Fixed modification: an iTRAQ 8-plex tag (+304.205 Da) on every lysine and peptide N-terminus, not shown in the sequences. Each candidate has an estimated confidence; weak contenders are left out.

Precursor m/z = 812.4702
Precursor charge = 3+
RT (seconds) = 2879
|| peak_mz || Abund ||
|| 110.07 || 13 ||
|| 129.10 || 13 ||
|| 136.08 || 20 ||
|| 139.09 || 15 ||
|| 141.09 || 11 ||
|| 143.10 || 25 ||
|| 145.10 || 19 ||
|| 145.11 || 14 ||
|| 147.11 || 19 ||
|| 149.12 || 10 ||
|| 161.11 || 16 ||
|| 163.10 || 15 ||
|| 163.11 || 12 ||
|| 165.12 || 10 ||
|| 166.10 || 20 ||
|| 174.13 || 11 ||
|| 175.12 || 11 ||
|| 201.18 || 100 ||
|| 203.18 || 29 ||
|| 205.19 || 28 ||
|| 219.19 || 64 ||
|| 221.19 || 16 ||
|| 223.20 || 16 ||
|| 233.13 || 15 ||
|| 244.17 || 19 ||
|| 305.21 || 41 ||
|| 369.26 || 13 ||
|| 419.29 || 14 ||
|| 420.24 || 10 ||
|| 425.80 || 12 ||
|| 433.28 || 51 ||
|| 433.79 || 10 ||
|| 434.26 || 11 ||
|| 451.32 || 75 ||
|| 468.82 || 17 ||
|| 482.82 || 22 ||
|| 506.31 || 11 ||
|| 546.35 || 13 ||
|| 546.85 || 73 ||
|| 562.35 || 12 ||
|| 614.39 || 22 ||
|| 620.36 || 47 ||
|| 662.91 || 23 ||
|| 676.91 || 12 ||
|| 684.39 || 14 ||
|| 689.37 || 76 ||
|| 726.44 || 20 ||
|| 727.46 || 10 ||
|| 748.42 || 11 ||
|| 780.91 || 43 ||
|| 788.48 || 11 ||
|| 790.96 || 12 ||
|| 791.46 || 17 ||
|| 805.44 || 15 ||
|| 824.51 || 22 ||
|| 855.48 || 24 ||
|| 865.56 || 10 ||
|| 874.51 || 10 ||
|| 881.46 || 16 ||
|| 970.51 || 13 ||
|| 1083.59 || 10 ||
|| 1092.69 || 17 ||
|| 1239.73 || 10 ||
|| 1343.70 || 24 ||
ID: QKVQPYLDEFQK
P(correct): 99%
Modifications: only the fixed ones
Chemical formula: C91[13C]21H179N26[15N]3O30
Calculated monoisotopic mass: 2434.3988 Da
Cleavages seen: 8 of 11
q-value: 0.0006
From protein: Apolipoprotein A-I (APOA1, P15497)
Taxon: Bos taurus
Neutral mass: 2434.389 Da
Order not fixed by the main ion series: Q1-K2, P5-Y6, F10-Q11
Peak labels: 136.08: imm Y, 305.21: cleaved tag, 451.32: y1, 482.82: b3++, 546.85: b4++, 562.35: y2-NH3, 676.91: b6++, 726.44: y3, 790.96: b8++, 791.46: b8++ iso1, 855.48: y4, 865.56: b2, 970.51: y5, 1083.59: y6, 1092.69: b4, 1343.70: y8

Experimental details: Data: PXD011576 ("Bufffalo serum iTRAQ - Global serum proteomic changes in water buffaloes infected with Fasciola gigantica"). The sample is from Bos taurus. Experimental condition: material: serum; extract: abundant protein depletion (ProteoMiner), tryptic peptides. Proteolysis: trypsin. Spectra were recorded on LTQ Orbitrap using HCD fragmentation.